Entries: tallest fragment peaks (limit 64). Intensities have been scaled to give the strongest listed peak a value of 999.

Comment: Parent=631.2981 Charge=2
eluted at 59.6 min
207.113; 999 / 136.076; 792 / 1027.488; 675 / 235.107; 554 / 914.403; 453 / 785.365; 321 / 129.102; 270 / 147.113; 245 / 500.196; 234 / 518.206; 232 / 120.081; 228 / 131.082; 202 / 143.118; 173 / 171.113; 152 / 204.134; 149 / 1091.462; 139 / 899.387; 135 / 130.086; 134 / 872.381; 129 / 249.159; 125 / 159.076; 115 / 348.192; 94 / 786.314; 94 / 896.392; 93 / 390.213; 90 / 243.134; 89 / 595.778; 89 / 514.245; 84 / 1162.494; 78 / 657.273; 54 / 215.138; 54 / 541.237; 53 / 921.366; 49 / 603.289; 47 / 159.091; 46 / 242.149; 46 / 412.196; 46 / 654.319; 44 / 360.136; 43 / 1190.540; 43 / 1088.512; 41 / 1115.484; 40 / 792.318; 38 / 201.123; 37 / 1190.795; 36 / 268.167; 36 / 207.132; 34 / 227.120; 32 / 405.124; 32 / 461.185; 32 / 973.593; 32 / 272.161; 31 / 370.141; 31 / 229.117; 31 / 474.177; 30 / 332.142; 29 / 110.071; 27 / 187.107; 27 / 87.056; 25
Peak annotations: 147.113 [y1+ +K], 204.134 [y2+ +G], 390.213 [y3+ +W], 541.237 [y4+ +E[+21.9819]], 654.319 [y5+ +L], 785.365 [y6+ +M], 914.403 [y7+ +E], 1027.488 [y8+ +L], 514.245 [y8++], 1190.540 [y9+ +Y], 595.778 [y9++], 235.107 [b2+ +AY], 348.192 [b3+ +L], 872.381 [b7+], 1115.484 [b9+ +WG], 129.102 [y1-H2O+], 130.086 [y1-NH3+], 187.107 [y2-NH3+], 896.392 [y7-H2O+], 207.113 [a2+], 215.138 [int. LE-CO], 243.134 [int. LE], 136.076 [imm(Y)], 159.091 [imm(W)]
Best candidate: AYLEMLEWGK and a sodium ion in place of a proton (+21.982 Da), position not fixed by the fragments
Probability: 0.90
Source protein: N-terminal acetyltransferase A complex subunit NAT1 (NAT1, P12945) | Species: Saccharomyces cerevisiae | Measured neutral mass: 1260.582 Da

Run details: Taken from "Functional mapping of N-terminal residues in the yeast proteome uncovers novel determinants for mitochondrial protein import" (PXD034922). Source species: Saccharomyces cerevisiae. IgG affinity purification of protein A-tagged NAT subunits with ribosomes; overnight trypsin digestion; nanoLC C18 50 cm column, 98 min gradient; Q Exactive Plus, positive mode, Top20 data-dependent HCD. Sample conditions: strain: BY4741; material: cells; genotype: ARD1-protein A tagged; treatment: bait Ard1p (NatA); extract: IgG affinity purification of translating ribosomes (sel-TRAP). Proteolytic enzyme: trypsin. Tandem mass spectra were obtained by HCD.